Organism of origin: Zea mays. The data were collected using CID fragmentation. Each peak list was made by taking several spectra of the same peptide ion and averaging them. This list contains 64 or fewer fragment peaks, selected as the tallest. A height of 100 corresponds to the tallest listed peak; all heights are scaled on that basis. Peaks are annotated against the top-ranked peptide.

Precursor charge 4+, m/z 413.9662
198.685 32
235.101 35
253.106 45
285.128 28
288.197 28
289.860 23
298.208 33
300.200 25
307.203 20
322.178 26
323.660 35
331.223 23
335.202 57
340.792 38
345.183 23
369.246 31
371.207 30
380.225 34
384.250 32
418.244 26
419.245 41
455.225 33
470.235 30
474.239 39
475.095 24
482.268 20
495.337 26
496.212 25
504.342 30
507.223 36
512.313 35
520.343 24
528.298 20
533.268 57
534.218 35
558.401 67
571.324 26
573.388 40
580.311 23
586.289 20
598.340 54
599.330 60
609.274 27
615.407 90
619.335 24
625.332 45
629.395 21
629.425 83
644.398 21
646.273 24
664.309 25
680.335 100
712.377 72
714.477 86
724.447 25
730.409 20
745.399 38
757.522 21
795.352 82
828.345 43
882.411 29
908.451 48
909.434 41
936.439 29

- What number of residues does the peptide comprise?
  The peptide has 14 residues.

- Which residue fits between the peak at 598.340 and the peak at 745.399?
  The gap amounts to 147.059; the matching residue is phenylalanine (F) at residue mass 147.068.

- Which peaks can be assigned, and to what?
  380.225 is b4; 418.244 is y3; 533.268 is y4; 580.311 is b6-18; 598.340 is b6; 680.335 is y5; 745.399 is b7; 795.352 is y6; 908.451 is y7

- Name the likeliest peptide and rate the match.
  KPPGFAFIDFDDKR (confidence 99%)